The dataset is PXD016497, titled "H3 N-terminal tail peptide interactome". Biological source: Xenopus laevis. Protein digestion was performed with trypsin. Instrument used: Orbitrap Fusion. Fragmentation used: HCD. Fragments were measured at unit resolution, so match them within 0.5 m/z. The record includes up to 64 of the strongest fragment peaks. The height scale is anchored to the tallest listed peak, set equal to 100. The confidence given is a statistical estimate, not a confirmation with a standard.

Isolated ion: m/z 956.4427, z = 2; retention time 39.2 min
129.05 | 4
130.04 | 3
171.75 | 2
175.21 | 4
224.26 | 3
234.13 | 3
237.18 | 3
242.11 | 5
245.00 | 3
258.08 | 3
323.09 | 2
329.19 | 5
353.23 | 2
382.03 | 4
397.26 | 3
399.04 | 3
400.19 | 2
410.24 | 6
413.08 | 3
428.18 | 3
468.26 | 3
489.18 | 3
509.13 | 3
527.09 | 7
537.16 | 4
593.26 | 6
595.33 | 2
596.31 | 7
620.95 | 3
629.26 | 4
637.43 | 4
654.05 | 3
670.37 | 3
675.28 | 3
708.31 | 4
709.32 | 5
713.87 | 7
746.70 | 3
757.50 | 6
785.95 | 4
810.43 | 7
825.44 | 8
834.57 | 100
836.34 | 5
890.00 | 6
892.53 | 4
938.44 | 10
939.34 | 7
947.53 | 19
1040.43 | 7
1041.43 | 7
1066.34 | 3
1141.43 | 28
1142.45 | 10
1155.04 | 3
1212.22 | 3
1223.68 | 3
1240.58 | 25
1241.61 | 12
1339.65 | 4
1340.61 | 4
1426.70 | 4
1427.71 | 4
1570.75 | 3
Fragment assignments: y1 +R at 175.21, y5 at 593.26, y6 +D at 708.31, y7 +K at 836.34, y9 +CT at 1040.43, y10 +T at 1141.43, y11 +V at 1240.58, y11^2+ at 620.95, y12 +V at 1339.65, y12^2+ at 670.37, y13 +S at 1426.70, y13^2+ at 713.87, y14^2+ +S at 757.50, y15 +G at 1570.75, y15^2+ at 785.95, y16^2+ +P at 834.57, b2 +DE at 245.00, b4 +PG at 399.04, y4-NH3 at 489.18, b5-H2O at 468.26, parent-H2O^2+ at 947.53, y10 M+1 at 1142.45, y11 M+1 at 1241.61, y12 M+1 at 1340.61, y13 M+1 at 1427.71
Interpretation: DEPGSSVVTCTKDSMTVR
Estimated confidence: 99%
Alternative assignments: none
Molecular formula: C76H130N22O31S2; Mass error: -0.3 ppm; Matched intensity: 63%; Termini: one end was not made by the enzyme